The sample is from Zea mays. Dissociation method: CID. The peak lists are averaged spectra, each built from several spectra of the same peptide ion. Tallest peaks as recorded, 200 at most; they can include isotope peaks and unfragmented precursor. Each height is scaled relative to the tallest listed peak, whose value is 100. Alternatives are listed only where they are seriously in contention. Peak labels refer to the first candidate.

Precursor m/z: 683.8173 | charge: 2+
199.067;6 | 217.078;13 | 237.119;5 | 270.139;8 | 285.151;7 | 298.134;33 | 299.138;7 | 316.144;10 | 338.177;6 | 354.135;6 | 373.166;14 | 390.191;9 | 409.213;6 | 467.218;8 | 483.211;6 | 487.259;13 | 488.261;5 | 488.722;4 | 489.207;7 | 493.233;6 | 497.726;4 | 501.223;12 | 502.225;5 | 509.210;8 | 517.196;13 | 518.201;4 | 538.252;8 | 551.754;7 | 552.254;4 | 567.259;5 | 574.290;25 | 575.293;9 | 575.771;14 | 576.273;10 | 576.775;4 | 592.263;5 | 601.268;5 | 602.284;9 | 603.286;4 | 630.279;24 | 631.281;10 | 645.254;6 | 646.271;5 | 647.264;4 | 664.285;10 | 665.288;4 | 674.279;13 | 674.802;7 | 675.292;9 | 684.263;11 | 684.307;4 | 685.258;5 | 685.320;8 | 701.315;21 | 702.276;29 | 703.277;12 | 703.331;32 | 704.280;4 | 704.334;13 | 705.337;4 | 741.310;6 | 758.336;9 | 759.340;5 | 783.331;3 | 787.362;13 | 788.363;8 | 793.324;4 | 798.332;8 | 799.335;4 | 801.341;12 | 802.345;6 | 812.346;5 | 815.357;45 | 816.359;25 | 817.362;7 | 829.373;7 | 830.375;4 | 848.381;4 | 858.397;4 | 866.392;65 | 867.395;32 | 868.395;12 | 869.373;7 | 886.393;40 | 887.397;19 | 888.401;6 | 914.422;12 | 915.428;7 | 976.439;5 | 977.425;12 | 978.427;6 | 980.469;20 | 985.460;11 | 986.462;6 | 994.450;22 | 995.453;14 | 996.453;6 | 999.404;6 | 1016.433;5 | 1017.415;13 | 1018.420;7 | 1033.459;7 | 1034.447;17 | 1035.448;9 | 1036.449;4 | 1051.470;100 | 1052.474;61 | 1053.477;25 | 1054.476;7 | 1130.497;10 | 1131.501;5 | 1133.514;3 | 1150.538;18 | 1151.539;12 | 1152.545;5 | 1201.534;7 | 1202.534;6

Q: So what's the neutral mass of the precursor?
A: A neutral mass of 1365.620 Da follows from (m/z − 1.00728) × 2.

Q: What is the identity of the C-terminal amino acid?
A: That is phenylalanine (F).

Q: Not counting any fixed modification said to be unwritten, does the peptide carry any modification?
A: The answer is no.

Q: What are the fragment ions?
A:
199.067 b2-H2O
217.078 b2
237.119 y2
285.151 internal VGQ
298.134 b3-H2O
299.138 b3-H2O isotope
316.144 b3
338.177 internal SHI
354.135 internal ESH
373.166 b4
409.213 internal SHIA
467.218 internal ESHI
483.211 b5-H2O
487.259 y4
488.261 y4 isotope
488.722 y8-H2O++
497.726 y8++
501.223 b5
502.225 b5 isotope
509.210 b9++
517.196 internal YESH
518.201 internal YESH isotope
567.259 y10-NH3++
574.290 y5
575.293 y5 isotope
575.771 y10++
576.273 y10++ isotope
576.775 y10++ 2nd isotope
592.263 b11-H2O++
601.268 b11++
646.271 b6-H2O
647.264 b6-NH3
664.285 b6
665.288 b6 isotope
674.802 prec-H2O++
675.292 prec-NH3++
703.331 y6
704.334 y6 isotope
705.337 y6 2nd isotope
793.324 b7
848.381 y7-H2O
866.392 y7
867.395 y7 isotope
868.395 y7 2nd isotope
976.439 y8-H2O
977.425 y8-NH3
978.427 y8-NH3 isotope
994.450 y8
995.453 y8 isotope
996.453 y8 2nd isotope
999.404 b9-H2O
1017.415 b9
1018.420 b9 isotope
1033.459 y9-H2O
1034.447 y9-NH3
1035.448 y9-NH3 isotope
1036.449 y9-NH3 2nd isotope
1051.470 y9
1052.474 y9 isotope
1053.477 y9 2nd isotope
1054.476 y9 3rd isotope
1130.497 b10
1131.501 b10 isotope
1133.514 y10-NH3
1150.538 y10
1151.539 y10 isotope
1152.545 y10 2nd isotope
1201.534 b11
1202.534 b11 isotope

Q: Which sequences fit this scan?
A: DTVGQYESHIAF (0.99)

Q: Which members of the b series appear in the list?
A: b2, b3, b4, b5, b6, b7, b9, b10 and b11.